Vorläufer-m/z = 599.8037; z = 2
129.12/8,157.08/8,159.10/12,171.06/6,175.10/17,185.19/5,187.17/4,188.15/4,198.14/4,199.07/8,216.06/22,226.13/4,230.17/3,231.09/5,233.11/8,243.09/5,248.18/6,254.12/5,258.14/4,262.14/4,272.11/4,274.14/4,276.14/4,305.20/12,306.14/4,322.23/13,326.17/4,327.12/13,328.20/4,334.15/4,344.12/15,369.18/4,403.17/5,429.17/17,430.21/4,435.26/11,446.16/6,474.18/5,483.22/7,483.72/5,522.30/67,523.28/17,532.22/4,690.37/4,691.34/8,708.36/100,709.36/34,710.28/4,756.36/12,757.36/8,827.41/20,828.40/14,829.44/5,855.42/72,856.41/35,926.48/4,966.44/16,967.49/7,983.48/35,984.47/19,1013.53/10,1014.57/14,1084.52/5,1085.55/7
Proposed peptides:
1. TNQFWSIFR, probability 99%
Mods: none
Formula: C57H79N15O14
Explained intensity: 70%
Bond coverage: 7 of 8
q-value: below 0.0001
Protein: peptidylprolyl isomerase (Tery_3559, Q10YN0)
Protein's organism: Trichodesmium erythraeum
Observed mass: 1197.593 Da
Order not fixed by the main ion series: T1-N2
Identified fragments: 157.08 -> y1-H2O; 159.10 -> immonium W; 175.10 -> y1; 188.15 -> a2; 198.14 -> b2-H2O; 199.07 -> b2-NH3; 216.06 -> b2; 305.20 -> y2-NH3; 322.23 -> y2; 326.17 -> b3-H2O; 327.12 -> b3-NH3; 344.12 -> b3; 435.26 -> y3; 474.18 -> b4-NH3; 522.30 -> y4; 523.28 -> y4 13C; 690.37 -> y5-H2O; 691.34 -> y5-NH3; 708.36 -> y5; 709.36 -> y5 13C; 855.42 -> y6; 856.41 -> y6 13C; 966.44 -> y7-NH3; 967.49 -> y7-NH3 13C; 983.48 -> y7; 984.47 -> y7 13C

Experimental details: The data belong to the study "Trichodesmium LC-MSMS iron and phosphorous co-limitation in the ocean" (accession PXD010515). Sample origin: Trichodesmium erythraeum IMS101. The sample: strain: IMS101. Enzyme: trypsin. The data come from Orbitrap Fusion. Fragment tolerance: 0.5 m/z.